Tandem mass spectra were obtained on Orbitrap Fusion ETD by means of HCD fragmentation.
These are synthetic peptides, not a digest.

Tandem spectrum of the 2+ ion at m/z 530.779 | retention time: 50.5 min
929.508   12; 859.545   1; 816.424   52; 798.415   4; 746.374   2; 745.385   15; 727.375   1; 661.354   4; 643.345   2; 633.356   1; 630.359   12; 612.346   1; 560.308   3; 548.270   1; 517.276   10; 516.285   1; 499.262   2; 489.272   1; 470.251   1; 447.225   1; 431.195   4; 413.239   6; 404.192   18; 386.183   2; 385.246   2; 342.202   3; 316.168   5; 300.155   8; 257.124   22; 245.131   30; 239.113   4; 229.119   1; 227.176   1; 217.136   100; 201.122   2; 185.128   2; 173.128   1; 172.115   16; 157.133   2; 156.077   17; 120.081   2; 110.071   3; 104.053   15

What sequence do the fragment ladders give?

Precursor at m/z 530.779 and 2+, hence neutral mass 1059.543 Da.

Take water plus a proton (19.018) as the start and read the y series from the C-terminus:
y1 156.077: +137.059 = H
y2 257.124: +101.047 = T
y3 404.192: +147.068 = F
y4 517.276: +113.084 = L/I
y5 630.359: +113.083 = L/I
y6 745.385: +115.026 = D
y7 816.424: +71.039 = A
y8 929.508: +113.084 = L/I
Remaining mass between the last y ion and MH+: 131.04 = M

Starting from a proton (1.007), the b series reads from the N-terminus:
b2 245.131: +244.124 = a gap (could be F + P, or L/I + M, in either order)
b3 316.168: +71.037 = A
b4 431.195: +115.027 = D

The spectrum matches MLADLLFTH, whose calculated mass is 1059.542 Da. The masses do not tell L from I, so that choice is not read from the ladders.

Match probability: 0.99
Ions assigned:
104.053,immonium M
110.071,immonium H
120.081,immonium F
156.077,y1+
157.133,internal LA-CO
185.128,internal LA
201.122,internal DL-CO
217.136,a2+
227.176,internal LL
229.119,internal DL
239.113,y2-H2O+
245.131,b2+
257.124,y2+
300.155,internal LAD
316.168,b3+
342.202,internal DLL
386.183,y3-H2O+
404.192,y3+
413.239,internal LADL
431.195,b4+
489.272,internal DLLF
499.262,y4-H2O+
517.276,y4+
612.346,y5-H2O+
630.359,y5+
727.375,y6-H2O+
745.385,y6+
798.415,y7-H2O+
816.424,y7+
929.508,y8+